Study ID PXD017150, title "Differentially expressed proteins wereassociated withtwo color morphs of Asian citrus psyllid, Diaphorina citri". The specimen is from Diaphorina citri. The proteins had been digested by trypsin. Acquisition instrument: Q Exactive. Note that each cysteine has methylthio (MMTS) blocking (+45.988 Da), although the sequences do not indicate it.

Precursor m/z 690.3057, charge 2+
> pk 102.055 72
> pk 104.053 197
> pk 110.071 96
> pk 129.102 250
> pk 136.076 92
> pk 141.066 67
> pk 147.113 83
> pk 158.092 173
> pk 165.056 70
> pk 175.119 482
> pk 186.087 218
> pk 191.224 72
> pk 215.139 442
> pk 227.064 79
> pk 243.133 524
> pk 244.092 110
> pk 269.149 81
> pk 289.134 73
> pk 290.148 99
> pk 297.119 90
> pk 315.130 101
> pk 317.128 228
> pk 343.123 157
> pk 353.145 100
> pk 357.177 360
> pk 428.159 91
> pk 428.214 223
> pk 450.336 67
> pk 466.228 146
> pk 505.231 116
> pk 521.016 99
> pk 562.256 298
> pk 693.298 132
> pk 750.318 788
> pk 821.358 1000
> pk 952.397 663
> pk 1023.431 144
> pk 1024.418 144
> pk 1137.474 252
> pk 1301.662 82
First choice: LENAMAGMGTNDR
Confidence in the match: 99%
Chemical formula: C53H90N18O21S2 | Theoretical neutral mass: 1378.5969 Da | Bonds covered: 10 of 12
Fragment annotation:
102.055 → Imm-E
104.053 → Imm-M
158.092 → y1-NH3+
175.119 → y1+
186.087 → internal-NA
215.139 → a2+
243.133 → b2+
244.092 → internal-EN
290.148 → y2+
297.119 → internal-ENA-H2O
315.130 → internal-ENA
317.128 → internal-NAM
357.177 → b3+
428.214 → b4+
505.231 → y4+
562.256 → y5+
693.298 → y6+
750.318 → y7+
821.358 → y8+
952.397 → y9+
1023.431 → y10+
1137.474 → y11+